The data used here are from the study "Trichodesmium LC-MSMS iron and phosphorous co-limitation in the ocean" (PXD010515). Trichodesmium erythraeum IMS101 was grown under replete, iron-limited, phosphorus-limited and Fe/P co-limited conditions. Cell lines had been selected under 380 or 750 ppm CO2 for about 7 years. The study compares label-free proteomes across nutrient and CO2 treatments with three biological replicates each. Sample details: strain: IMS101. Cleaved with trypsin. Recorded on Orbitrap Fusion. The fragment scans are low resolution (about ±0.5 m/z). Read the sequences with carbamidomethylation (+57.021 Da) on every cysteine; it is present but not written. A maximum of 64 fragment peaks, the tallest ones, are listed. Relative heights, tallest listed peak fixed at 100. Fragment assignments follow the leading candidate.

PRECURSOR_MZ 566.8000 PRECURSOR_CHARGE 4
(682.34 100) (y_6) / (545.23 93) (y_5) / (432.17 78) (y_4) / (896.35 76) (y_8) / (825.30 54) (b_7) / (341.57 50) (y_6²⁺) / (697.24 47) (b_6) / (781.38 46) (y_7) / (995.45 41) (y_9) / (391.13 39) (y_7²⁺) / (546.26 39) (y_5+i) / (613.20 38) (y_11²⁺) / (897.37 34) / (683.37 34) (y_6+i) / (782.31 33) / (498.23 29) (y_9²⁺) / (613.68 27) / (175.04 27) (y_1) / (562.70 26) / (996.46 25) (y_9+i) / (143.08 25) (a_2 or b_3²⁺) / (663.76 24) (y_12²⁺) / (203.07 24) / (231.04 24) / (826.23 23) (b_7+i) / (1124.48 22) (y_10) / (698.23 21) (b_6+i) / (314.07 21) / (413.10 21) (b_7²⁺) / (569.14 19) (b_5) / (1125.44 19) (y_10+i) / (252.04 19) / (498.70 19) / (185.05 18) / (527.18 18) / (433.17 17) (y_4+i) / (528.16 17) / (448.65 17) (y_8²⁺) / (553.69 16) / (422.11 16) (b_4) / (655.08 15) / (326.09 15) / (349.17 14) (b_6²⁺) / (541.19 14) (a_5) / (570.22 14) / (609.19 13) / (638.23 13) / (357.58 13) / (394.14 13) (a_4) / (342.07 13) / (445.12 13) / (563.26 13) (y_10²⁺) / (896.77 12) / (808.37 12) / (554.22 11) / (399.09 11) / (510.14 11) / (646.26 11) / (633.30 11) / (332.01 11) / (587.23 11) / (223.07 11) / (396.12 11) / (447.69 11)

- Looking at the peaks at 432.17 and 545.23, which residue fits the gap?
  Here the gap is 113.06, a match for leucine or isoleucine (L/I) with its residue mass of 113.08.

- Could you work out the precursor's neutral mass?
  2263.171 Da [(m/z − 1.00728) × 4].

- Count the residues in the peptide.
  The peptide has 20 residues.

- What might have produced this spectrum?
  {"AVNHFQQLTTEVDVHLSVAR": "almost certain, 99%"}

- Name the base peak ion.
  That peak, m/z 682.34, is y_6: the last 6 residues (HLSVAR), charge 1+.

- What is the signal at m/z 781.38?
  The annotation at m/z 781.38 is y_7, which stands for the last 7 residues (VHLSVAR), charge 1+.

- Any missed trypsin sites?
  Missed sites: 0.

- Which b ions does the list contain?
  b4, b5, b6 and b7.